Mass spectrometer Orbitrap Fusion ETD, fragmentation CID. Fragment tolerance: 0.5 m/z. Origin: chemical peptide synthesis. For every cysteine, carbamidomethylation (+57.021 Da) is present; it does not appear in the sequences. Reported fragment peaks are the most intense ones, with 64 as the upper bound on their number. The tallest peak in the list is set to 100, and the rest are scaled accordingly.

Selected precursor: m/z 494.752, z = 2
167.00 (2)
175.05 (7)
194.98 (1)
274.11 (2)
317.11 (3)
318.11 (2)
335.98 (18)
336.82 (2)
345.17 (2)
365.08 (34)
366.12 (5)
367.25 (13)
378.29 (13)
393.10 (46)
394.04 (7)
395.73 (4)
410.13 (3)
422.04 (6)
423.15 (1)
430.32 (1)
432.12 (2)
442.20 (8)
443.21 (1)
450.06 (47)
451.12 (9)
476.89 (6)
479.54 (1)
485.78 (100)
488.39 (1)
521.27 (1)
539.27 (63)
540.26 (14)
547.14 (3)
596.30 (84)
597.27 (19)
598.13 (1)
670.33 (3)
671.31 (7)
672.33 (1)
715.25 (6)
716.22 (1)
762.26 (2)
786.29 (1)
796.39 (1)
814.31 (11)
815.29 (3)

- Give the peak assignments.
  [(175.05, "y1"), (274.11, "y2"), (345.17, "y3"), (442.20, "y4"), (539.27, "y5"), (596.30, "y6"), (367.25, "y7++"), (395.73, "y8++"), (393.10, "b4"), (450.06, "b5"), (547.14, "b6"), (715.25, "b8"), (814.31, "b9"), (432.12, "b5-H2O"), (365.08, "a4"), (422.04, "a5"), (485.78, "parent-H2O++"), (394.04, "b4 M+1"), (443.21, "y4 M+1"), (451.12, "b5 M+1"), (540.26, "y5 M+1"), (597.27, "y6 M+1"), (815.29, "b9 M+1")]

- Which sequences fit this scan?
  (pyro)-QSGHGPPAVR, very strong